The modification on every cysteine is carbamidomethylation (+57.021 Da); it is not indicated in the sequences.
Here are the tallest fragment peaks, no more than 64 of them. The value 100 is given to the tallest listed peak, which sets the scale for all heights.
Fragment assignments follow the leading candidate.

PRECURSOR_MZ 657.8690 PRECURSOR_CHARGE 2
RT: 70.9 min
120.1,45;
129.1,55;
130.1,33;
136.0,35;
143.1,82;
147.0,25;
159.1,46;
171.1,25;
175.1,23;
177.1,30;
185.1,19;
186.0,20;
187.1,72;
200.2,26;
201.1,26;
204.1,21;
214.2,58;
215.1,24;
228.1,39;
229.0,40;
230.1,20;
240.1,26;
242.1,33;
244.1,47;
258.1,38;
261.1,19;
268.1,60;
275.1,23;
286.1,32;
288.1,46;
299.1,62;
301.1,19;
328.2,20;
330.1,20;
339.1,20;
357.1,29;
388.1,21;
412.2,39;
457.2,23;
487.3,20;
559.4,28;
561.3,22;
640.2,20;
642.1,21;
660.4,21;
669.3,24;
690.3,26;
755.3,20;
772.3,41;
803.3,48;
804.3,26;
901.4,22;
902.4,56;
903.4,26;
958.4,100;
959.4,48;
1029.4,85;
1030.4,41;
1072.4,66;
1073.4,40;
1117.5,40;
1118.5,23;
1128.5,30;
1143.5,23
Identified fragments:
* 147.0 = y1+
* 204.1 = y2+
* 275.1 = y3+
* 388.1 = y4+
* 487.3 = y5+
* 330.1 = y7++
* 772.3 = y8+
* 901.4 = y9+
* 958.4 = y10+
* 1029.4 = y11+
* 1128.5 = y12+
* 187.1 = b2+
* 286.1 = b3+
* 357.1 = b4+
* 186.0 = y2-H2O+
* 755.3 = y8-NH3+
* 268.1 = b3-H2O+
* 339.1 = b4-H2O+
* 159.1 = a2+
* 258.1 = a3+
* 959.4 = y10+ iso1
* 1030.4 = y11+ iso1
Assignment: VSVAGEIGDVIAGK, confident, 99%
Mods: none | Molecular formula: C57H99N15O20 | Mass error: +3.3 ppm | Protein: Ketimine reductase mu-crystallin (A0A913XRH8) | Location: 264-277 | Species: Exaiptasia diaphana | Neutral mass: 1313.723 Da

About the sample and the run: Organism: Exaiptasia diaphana. Experimental condition: material: host tissue fraction (symbionts removed). The sample was digested using trypsin. The instrument was Orbitrap Fusion Lumos, and the fragmentation method was HCD. Fragment m/z values are accurate only to about 0.5.